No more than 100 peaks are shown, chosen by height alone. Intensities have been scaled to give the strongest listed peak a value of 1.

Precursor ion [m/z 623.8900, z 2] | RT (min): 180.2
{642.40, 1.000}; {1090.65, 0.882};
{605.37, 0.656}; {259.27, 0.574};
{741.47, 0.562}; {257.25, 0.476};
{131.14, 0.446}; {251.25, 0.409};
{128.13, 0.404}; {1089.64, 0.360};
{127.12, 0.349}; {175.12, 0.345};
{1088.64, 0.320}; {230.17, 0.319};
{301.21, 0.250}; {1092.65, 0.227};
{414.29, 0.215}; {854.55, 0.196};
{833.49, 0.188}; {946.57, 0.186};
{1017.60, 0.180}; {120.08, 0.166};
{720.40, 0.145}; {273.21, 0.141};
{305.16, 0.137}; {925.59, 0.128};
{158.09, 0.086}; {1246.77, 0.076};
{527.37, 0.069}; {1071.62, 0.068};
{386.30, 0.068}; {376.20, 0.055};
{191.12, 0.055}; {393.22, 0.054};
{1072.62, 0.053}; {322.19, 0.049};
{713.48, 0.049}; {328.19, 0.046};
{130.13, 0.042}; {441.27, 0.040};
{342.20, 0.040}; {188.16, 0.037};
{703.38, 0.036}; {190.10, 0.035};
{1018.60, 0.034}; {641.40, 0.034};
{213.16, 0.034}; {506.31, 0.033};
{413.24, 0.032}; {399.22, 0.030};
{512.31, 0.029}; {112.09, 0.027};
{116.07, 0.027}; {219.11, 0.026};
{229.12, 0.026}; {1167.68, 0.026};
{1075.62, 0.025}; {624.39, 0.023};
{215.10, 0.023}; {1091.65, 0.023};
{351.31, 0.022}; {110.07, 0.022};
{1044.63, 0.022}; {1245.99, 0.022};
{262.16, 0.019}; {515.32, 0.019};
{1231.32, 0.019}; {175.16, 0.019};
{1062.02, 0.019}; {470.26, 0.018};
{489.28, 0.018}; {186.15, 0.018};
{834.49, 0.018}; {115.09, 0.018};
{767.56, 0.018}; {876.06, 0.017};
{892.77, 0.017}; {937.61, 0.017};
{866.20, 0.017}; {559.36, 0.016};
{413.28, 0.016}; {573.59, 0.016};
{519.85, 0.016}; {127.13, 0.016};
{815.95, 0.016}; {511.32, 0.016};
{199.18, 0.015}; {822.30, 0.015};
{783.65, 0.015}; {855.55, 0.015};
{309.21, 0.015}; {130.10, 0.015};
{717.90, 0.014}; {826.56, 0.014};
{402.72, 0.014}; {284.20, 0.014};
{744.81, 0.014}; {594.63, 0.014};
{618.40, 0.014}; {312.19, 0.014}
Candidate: (+229.16)-AIIDVLAFR
Conf.: 0.99
Alternatives: none
Modified residues: a TMT 6/10/11-plex tag on the N-terminus
Elemental formula: C56[13C]4H100N13[15N]O14
Calculated mass: 1245.7648 Da
Mass error: +0.5 ppm
Bond coverage: 8 of 8
Organism: Mytilus galloprovincialis
Measured neutral mass: 1245.765 Da
Residues whose order the peaks leave open: none
Matched peaks: imm. R-NH3 112.09; imm. F 120.08; tag reporter 127.12; tag reporter 127.13; tag reporter 128.13; tag reporter 130.13; tag reporter 131.14; y1-NH3 158.09; y1 175.12; internal AF-CO 191.12; internal VL 213.16; internal DV 215.10; internal AF 219.11; internal ID 229.12; tag ion 230.17; a1 273.21; internal VLA 284.20; b1 301.21; y2-NH3 305.16; y2 322.19; internal IDV 328.19; internal IID 342.20; y3-NH3 376.20; a2 386.30; y3 393.22; internal DVLA 399.22; b2 414.29; internal IIDV 441.27; y4-NH3 489.28; y4 506.31; b3 527.37; y5 605.37; b4 642.40; y6-NH3 703.38; a5 713.48; y6 720.40; b5 741.47; a6 826.56; y7 833.49; y7 M+1 834.49; b6 854.55; b6 M+1 855.55; b7 925.59; y8 946.57; precursor 1246.77

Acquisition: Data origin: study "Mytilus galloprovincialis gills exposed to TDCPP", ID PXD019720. The sample was prepared from Mytilus galloprovincialis. Conditions of this sample: run type: fraction series; material: gills; mixed conditions: control, solvent control (acetone) and TDCPP 10 µg/L at 7 and 28 days; extract: high pH reversed-phase peptide fraction; fraction: fraction 7. Digestion protease: trypsin. The peptides were measured on LTQ Orbitrap Elite.